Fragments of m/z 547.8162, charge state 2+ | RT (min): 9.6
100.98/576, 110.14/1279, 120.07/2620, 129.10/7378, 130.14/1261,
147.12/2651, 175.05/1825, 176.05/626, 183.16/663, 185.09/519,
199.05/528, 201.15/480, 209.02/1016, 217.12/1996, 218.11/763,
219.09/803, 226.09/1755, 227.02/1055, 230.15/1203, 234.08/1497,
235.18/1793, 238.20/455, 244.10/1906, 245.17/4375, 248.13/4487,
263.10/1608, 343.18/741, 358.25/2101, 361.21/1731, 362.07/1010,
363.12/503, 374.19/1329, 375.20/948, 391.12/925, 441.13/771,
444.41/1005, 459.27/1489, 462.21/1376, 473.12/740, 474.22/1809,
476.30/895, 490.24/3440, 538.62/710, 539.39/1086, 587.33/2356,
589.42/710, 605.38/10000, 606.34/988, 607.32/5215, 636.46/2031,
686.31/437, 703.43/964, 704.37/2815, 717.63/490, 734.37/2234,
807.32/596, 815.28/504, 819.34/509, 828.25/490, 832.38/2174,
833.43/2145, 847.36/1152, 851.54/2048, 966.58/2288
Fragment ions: 147.12 = y1, 248.13 = y2, 361.21 = y3, 605.38 = y5, 704.37 = y6, 851.54 = y7, 966.58 = y8, 244.10 = b2, 391.12 = b3, 490.24 = b4, 587.33 = b5, 734.37 = b6, 847.36 = b7, 129.10 = y1-18, 230.15 = y2-18, 343.18 = y3-18, 686.31 = y6-18, 226.09 = b2-18, 374.19 = b3-17, 473.12 = b4-17, 100.98 = a1, 462.21 = a4, 120.07 = imm. F, 606.34 = y5 isotope
Putative peptide: KDFVPFITK
Probability: 99%
Other candidates: nothing close
Modified residues: none
Chemical formula: C54H83N11O13
Precursor error: +0.6 ppm
Explained intensity: 53%
Bond coverage: 8 of 8
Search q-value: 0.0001
Observed mass: 1093.618 Da
Order taken from the database: none

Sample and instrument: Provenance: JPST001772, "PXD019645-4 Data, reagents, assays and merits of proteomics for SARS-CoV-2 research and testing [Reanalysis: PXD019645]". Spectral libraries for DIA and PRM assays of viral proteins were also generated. The digest was prepared with trypsin. For these measurements the instrument was Orbitrap Fusion Lumos. Fragment tolerance: 0.5 m/z.